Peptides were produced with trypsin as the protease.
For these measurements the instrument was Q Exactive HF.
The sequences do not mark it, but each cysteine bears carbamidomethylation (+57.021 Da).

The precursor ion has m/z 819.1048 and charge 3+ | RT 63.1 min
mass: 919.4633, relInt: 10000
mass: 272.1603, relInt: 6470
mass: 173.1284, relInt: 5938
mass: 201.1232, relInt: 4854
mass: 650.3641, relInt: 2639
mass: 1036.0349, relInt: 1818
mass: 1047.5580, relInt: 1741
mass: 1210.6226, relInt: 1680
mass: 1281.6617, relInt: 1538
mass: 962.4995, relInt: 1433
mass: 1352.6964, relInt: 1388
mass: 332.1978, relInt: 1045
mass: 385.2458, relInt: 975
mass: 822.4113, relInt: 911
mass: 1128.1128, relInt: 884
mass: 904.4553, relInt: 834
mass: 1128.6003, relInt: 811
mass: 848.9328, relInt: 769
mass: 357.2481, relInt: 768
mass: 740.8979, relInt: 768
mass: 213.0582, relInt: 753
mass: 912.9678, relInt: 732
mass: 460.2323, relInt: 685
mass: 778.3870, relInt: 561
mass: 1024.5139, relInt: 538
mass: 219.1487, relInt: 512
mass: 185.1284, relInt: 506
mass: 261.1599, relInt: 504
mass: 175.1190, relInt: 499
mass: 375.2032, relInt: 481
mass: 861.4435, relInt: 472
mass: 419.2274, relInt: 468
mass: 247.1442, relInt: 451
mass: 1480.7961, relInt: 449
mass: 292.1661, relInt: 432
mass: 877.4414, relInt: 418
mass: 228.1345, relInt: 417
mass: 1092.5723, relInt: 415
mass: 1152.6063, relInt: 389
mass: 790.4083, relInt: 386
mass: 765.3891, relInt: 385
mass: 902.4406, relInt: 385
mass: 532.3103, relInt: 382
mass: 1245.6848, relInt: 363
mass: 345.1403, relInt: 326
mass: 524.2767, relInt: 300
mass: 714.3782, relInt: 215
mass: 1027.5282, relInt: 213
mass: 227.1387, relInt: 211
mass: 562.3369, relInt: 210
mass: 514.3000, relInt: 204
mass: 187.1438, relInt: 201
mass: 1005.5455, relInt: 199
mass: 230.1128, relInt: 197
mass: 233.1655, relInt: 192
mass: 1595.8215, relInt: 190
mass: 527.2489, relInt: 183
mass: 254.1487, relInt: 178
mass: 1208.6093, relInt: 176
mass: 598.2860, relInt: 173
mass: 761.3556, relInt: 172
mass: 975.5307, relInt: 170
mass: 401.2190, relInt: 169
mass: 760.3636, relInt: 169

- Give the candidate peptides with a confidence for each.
  1) SIAIFVQTDKAAYKPGDTVQFR, high

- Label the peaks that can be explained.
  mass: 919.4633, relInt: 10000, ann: y8
mass: 272.1603, relInt: 6470, ann: b3
mass: 173.1284, relInt: 5938, ann: a2
mass: 201.1232, relInt: 4854, ann: b2
mass: 650.3641, relInt: 2639, ann: y5
mass: 1036.0349, relInt: 1818, ann: y18²⁺
mass: 1047.5580, relInt: 1741, ann: y9
mass: 1210.6226, relInt: 1680, ann: y10
mass: 1281.6617, relInt: 1538, ann: y11
mass: 962.4995, relInt: 1433, ann: y17²⁺
mass: 1352.6964, relInt: 1388, ann: y12
mass: 332.1978, relInt: 1045, ann: int. AIF
mass: 385.2458, relInt: 975, ann: b4
mass: 822.4113, relInt: 911, ann: y7
mass: 1128.1128, relInt: 884, ann: unassigned
mass: 904.4553, relInt: 834, ann: y16-NH3²⁺
mass: 1128.6003, relInt: 811, ann: unassigned
mass: 848.9328, relInt: 769, ann: y15²⁺
mass: 357.2481, relInt: 768, ann: a4
mass: 740.8979, relInt: 768, ann: y13²⁺
mass: 213.0582, relInt: 753, ann: unassigned
mass: 912.9678, relInt: 732, ann: y16²⁺
mass: 460.2323, relInt: 685, ann: y8²⁺
mass: 778.3870, relInt: 561, ann: unassigned
mass: 1024.5139, relInt: 538, ann: unassigned
mass: 219.1487, relInt: 512, ann: int. FV-CO
mass: 185.1284, relInt: 506, ann: int. IA
mass: 261.1599, relInt: 504, ann: int. IF
mass: 175.1190, relInt: 499, ann: y1
mass: 375.2032, relInt: 481, ann: int. FVQ
mass: 861.4435, relInt: 472, ann: unassigned
mass: 419.2274, relInt: 468, ann: unassigned
mass: 247.1442, relInt: 451, ann: int. FV
mass: 1480.7961, relInt: 449, ann: y13
mass: 292.1661, relInt: 432, ann: int. YK
mass: 877.4414, relInt: 418, ann: unassigned
mass: 228.1345, relInt: 417, ann: int. VQ
mass: 1092.5723, relInt: 415, ann: y19²⁺
mass: 1152.6063, relInt: 389, ann: unassigned
mass: 790.4083, relInt: 386, ann: unassigned
mass: 765.3891, relInt: 385, ann: y6
mass: 902.4406, relInt: 385, ann: y8-NH3
mass: 532.3103, relInt: 382, ann: b5
mass: 1245.6848, relInt: 363, ann: b12
mass: 345.1403, relInt: 326, ann: int. QTD
mass: 524.2767, relInt: 300, ann: y9²⁺
mass: 714.3782, relInt: 215, ann: unassigned
mass: 1027.5282, relInt: 213, ann: y18-NH3²⁺
mass: 227.1387, relInt: 211, ann: unassigned
mass: 562.3369, relInt: 210, ann: unassigned
mass: 514.3000, relInt: 204, ann: b5-H2O
mass: 187.1438, relInt: 201, ann: unassigned
mass: 1005.5455, relInt: 199, ann: unassigned
mass: 230.1128, relInt: 197, ann: int. QT
mass: 233.1655, relInt: 192, ann: int. IF-CO
mass: 1595.8215, relInt: 190, ann: y14
mass: 527.2489, relInt: 183, ann: unassigned
mass: 254.1487, relInt: 178, ann: b3-H2O
mass: 1208.6093, relInt: 176, ann: unassigned
mass: 598.2860, relInt: 173, ann: int. PGDTVQ
mass: 761.3556, relInt: 172, ann: unassigned
mass: 975.5307, relInt: 170, ann: unassigned
mass: 401.2190, relInt: 169, ann: unassigned
mass: 760.3636, relInt: 169, ann: unassigned

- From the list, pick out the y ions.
  y1, y5, y6, y7, y8, y9, y10, y11, y12, y13, y14, y15, y16, y17, y18 and y19.